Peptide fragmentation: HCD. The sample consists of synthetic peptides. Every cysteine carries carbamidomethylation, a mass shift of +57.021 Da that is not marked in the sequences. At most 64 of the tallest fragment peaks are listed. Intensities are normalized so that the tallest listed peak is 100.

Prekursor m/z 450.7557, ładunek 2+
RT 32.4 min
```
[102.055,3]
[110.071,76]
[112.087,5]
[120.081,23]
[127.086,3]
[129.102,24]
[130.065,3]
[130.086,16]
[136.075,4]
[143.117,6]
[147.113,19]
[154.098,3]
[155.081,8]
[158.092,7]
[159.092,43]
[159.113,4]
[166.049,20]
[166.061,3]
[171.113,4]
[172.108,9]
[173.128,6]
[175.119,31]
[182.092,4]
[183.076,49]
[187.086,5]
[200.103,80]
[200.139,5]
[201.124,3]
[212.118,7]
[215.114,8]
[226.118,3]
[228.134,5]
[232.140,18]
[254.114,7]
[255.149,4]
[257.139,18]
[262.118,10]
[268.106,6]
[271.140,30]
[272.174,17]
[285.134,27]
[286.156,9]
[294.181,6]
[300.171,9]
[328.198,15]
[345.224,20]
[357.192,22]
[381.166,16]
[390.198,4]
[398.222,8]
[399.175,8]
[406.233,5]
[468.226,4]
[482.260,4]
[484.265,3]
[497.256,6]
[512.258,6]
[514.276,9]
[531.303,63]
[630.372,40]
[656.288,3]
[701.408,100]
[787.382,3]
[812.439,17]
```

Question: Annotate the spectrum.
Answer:
112.09  R-NH3 immonium
143.12  internal AV-CO
158.09  y1-NH3
159.09  W immonium
171.11  internal AV
172.11  a2
175.12  y1
182.09  b2-H2O
183.08  b2-NH3
200.10  b2
215.11  y2-NH3
232.14  y2
254.11  b3-NH3
271.14  b3
272.17  internal WL-CO
286.16  internal VW
300.17  internal WL
328.20  y3-NH3
345.22  y3
357.19  internal AVW
514.28  y4-NH3
531.30  y4
630.37  y5
701.41  y6
812.44  y7-NH3

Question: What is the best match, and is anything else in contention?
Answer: AQAVWLGR 99%

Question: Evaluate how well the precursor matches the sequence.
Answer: The calculated m/z comes out at 450.7561, for an error of -1.0 ppm.

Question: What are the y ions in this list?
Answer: y1, y2, y3, y4, y5 and y6.